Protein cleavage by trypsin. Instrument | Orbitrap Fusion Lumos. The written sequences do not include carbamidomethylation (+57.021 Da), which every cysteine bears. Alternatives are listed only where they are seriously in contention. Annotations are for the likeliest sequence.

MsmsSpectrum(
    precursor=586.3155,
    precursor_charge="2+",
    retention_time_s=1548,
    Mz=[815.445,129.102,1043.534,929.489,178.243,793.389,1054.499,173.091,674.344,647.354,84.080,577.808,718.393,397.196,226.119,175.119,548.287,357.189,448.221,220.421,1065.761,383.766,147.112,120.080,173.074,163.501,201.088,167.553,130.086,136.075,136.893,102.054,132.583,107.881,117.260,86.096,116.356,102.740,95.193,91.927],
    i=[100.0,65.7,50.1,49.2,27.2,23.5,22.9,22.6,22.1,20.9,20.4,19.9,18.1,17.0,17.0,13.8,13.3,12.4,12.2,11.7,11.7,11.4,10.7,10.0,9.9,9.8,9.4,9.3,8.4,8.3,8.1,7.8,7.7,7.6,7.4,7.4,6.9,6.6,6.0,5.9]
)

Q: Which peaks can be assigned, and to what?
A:
175.119 → y1 +R
548.287 → y4 +ELM
647.354 → y5 +V
718.393 → y6 +A
815.445 → y7 +P
929.489 → y8 +N
1043.534 → y9 +N
357.189 → b3 +KNN
226.119 → b2-NH3
577.808 → parent-NH3^2+
84.080 → K-NH3 immonium
86.096 → L/I immonium
102.054 → E immonium

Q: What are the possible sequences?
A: KNNPAVELMR (very strong, 99%)

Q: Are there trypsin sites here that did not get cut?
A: Missed cleavages: 1; C-terminal to K1.

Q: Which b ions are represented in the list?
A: b3.